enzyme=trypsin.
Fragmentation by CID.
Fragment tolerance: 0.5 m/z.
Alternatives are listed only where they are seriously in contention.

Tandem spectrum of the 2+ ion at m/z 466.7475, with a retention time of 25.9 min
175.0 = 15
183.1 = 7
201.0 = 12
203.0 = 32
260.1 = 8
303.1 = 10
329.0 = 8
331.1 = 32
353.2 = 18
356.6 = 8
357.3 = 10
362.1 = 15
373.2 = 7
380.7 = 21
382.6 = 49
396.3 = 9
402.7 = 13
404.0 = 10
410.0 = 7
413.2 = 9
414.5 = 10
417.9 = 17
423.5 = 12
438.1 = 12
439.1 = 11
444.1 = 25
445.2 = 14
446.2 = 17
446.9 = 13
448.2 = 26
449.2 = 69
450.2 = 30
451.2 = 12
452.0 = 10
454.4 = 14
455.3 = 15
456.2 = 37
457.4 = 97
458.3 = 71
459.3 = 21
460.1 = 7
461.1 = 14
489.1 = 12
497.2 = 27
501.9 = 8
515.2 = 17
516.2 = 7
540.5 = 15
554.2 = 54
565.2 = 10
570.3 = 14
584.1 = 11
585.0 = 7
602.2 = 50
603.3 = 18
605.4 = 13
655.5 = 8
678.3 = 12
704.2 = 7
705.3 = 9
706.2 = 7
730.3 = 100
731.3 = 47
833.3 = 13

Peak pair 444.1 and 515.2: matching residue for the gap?
The step is 71.1; alanine (A) has residue mass 71.0 and matches it.

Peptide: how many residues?
10 residues.

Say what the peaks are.
* 175.0 = a(2)
* 203.0 = b(2)
* 303.1 = a(4)
* 331.1 = b(4)
* 444.1 = y(4)
* 457.4 = p-H2O 2+
* 489.1 = b(6)
* 497.2 = y(5)-H2O
* 515.2 = y(5)
* 516.2 = y(5) isotope
* 602.2 = y(6)
* 603.3 = y(6) isotope
* 730.3 = y(8)
* 731.3 = y(8) isotope
* 833.3 = y(9)

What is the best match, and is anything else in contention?
#1 VCGASASPLK 99%

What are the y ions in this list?
y4, y5, y6, y8 and y9.

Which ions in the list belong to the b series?
b2, b4 and b6.

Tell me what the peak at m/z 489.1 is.
The annotation at m/z 489.1 is b(6), which stands for the first 6 residues (VCGASA), charge 1+.

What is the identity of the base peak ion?
Peak m/z 730.3 -> y(8): the last 8 residues (GASASPLK), charge 1+.